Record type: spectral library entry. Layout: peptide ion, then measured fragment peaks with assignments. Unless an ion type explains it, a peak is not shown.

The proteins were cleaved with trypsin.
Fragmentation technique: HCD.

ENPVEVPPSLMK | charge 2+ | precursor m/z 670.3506
1. {147.11, 4.7} = y1
2. {169.13, 28.2} = internal PV-CO
3. {197.13, 14.6} = internal PV
4. {201.12, 1.7} = internal SL
5. {216.10, 3.6} = a2
6. {226.08, 7.9} = b2-H2O
7. {229.12, 2.6} = internal VE
8. {244.09, 14.8} = b2
9. {278.15, 1.5} = y2
10. {282.15, 3.3} = internal PPS
11. {298.17, 1.4} = internal PSL
12. {323.13, 5.4} = b3-H2O
13. {326.17, 22.5} = internal PVE
14. {341.15, 3.7} = b3
15. {395.23, 5.8} = internal PPSL
16. {422.20, 7.2} = b4-H2O
17. {423.19, 3.4} = b4-NH3
18. {425.24, 8.6} = internal PVEV
19. {440.21, 2.6} = b4
20. {526.27, 5.9} = internal PPSLM
21. {548.81, 8.1} = y10²⁺
22. {552.23, 3.0} = b5-NH3
23. {569.26, 1.7} = b5
24. {575.32, 7.0} = y5
25. {654.37, 6.6} = y6-H2O
26. {672.37, 100.0} = y6
27. {771.44, 18.4} = y7
28. {882.47, 7.5} = y8-H2O
29. {900.48, 23.5} = y8
30. {999.56, 5.9} = y9
31. {1096.61, 7.9} = y10
How sure: 0.99

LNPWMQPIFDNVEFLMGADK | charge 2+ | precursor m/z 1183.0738
1. {159.09, 8.5} = W immonium
2. {228.13, 22.4} = b2
3. {256.14, 39.8} = internal PW-CO
4. {260.11, 4.9} = internal MQ
5. {262.14, 5.1} = y2
6. {284.14, 83.6} = internal PW
7. {325.19, 6.3} = b3
8. {333.18, 4.2} = y3
9. {390.20, 19.3} = y4
10. {398.18, 9.9} = internal NPW
11. {415.18, 27.2} = internal PWM
12. {446.19, 4.4} = internal WMQ
13. {473.24, 6.6} = internal PIFD
14. {483.27, 15.9} = a4
15. {494.24, 10.4} = b4-NH3
16. {511.27, 10.7} = b4
17. {521.24, 19.8} = y5
18. {529.22, 6.2} = internal NPWM
19. {543.24, 41.1} = internal PWMQ
20. {587.28, 4.6} = internal PIFDN
21. {625.28, 12.0} = b5-NH3
22. {634.32, 14.3} = y6
23. {642.31, 12.9} = b5
24. {686.35, 9.9} = internal PIFDNV
25. {753.34, 11.5} = b6-NH3
26. {770.36, 11.5} = b6
27. {781.39, 18.9} = y7
28. {853.42, 4.8} = y15-H2O²⁺
29. {910.43, 17.6} = y8
30. {1009.49, 6.9} = y9
31. {1069.50, 4.0} = y18²⁺
32. {1069.99, 7.3} = y18²⁺ iso1
33. {1123.55, 13.7} = y10
34. {1238.58, 10.2} = y11
35. {1385.64, 15.0} = y12
36. {1386.65, 16.4} = y12 iso1
37. {1578.75, 6.1} = y14-NH3
38. {1595.78, 100.0} = y14
39. {1705.83, 5.4} = y15-H2O
40. {1706.81, 23.0} = y15-NH3
41. {1854.88, 11.9} = y16
42. {1855.89, 18.5} = y16 iso1
How sure: 0.99

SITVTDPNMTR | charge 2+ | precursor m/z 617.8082
1. {158.09, 1.1} = y1-NH3
2. {173.13, 100.0} = a2
3. {175.12, 7.2} = y1
4. {183.11, 2.6} = b2-H2O
5. {201.12, 45.4} = b2
6. {212.10, 1.9} = internal PN
7. {217.08, 1.5} = internal TD
8. {276.17, 1.5} = y2
9. {284.16, 30.6} = b3-H2O
10. {302.17, 18.6} = b3
11. {309.65, 3.8} = y5²⁺
12. {343.14, 2.2} = internal PNM
13. {383.23, 5.8} = b4-H2O
14. {508.75, 2.3} = y9-H2O²⁺
15. {509.24, 1.8} = y9-NH3²⁺
16. {521.25, 1.6} = y4
17. {601.28, 6.1} = y5-NH3
18. {733.32, 14.5} = y6
19. {834.38, 58.7} = y7
20. {933.44, 17.2} = y8
21. {1017.47, 2.1} = y9-NH3
22. {1034.49, 39.3} = y9
How sure: 0.99

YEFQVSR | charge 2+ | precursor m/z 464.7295
1. {158.09, 2.5} = y1-NH3
2. {169.10, 1.9} = internal VS-H2O
3. {175.12, 20.4} = y1
4. {187.11, 9.8} = internal VS
5. {200.14, 6.2} = internal QV-CO
6. {228.13, 12.6} = internal QV
7. {245.12, 2.4} = y2-NH3
8. {262.15, 14.0} = y2
9. {265.12, 56.1} = a2
10. {276.13, 12.7} = internal FQ
11. {293.11, 25.8} = b2
12. {344.19, 4.2} = y3-NH3
13. {361.22, 19.6} = y3
14. {471.26, 5.4} = y4-H2O
15. {472.25, 8.7} = y4-NH3
16. {489.28, 25.5} = y4
17. {618.33, 2.5} = y5-H2O
18. {636.35, 100.0} = y5
19. {765.39, 29.1} = y6
How sure: 0.99

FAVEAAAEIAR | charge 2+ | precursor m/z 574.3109
1. {143.12, 8.3} = internal AV-CO
2. {171.11, 19.2} = internal AV
3. {175.12, 19.2} = y1
4. {191.12, 44.4} = a2
5. {201.09, 3.4} = internal EA
6. {201.12, 20.5} = internal VE-CO
7. {219.11, 77.4} = b2
8. {229.12, 19.4} = internal VE
9. {246.16, 4.0} = y2
10. {272.12, 3.3} = internal EAA
11. {300.16, 10.1} = internal AVE
12. {318.18, 10.8} = b3
13. {343.16, 6.0} = internal EAAA
14. {359.24, 9.4} = y3
15. {447.23, 2.8} = b4
16. {488.29, 8.4} = y4
17. {559.32, 32.0} = y5
18. {630.36, 54.0} = y6
19. {684.37, 2.9} = y7-NH3
20. {701.39, 90.4} = y7
21. {830.44, 100.0} = y8
22. {929.51, 47.3} = y9
23. {1000.55, 12.5} = y10
How sure: 0.99